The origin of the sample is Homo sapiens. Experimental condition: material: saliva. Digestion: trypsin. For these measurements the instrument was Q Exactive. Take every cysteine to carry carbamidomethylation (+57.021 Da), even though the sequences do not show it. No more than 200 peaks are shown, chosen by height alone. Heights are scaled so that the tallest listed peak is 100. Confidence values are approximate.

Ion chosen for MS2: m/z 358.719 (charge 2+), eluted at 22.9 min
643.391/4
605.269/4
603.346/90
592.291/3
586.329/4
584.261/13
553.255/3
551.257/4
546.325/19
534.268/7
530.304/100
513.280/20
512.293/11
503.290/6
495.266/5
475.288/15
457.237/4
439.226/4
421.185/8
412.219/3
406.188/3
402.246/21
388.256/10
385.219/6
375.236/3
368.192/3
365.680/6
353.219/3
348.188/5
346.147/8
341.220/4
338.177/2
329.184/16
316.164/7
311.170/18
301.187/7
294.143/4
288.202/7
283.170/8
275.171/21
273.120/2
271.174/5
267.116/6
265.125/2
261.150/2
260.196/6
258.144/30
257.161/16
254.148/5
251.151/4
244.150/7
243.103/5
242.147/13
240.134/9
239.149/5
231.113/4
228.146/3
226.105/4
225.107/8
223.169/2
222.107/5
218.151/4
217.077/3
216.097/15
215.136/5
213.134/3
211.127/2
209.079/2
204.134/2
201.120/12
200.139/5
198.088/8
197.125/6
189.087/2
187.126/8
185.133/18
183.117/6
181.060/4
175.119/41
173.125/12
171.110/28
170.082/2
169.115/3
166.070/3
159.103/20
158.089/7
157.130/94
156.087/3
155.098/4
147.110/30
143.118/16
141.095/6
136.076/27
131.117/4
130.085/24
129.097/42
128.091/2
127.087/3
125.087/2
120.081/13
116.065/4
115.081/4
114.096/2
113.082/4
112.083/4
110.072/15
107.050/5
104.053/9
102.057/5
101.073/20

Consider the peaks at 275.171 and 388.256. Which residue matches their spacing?
Spacing 113.085 -> leucine or isoleucine (L/I), residue mass 113.084.

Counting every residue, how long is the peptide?
It contains 7 residues.

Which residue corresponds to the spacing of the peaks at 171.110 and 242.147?
The gap is 71.037, which matches alanine (A), residue mass 71.037.

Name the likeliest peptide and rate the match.
  LGASLQK (confident, 99%)

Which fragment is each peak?
y1-17 at 130.085, a2 at 143.118, y1 at 147.110, b2 at 171.110, int(GAS-18) at 198.088, int(GAS) at 216.097, b3 at 242.147, y2-18 at 257.161, y2-17 at 258.144, y2 at 275.171, a4 at 301.187, b4-18 at 311.170, b4 at 329.184, y3 at 388.256, y4 at 475.288, y5 at 546.325, y6 at 603.346

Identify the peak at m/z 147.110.
m/z: 147.110 | Ion: y1 | Description: the last residue (K), charge 1+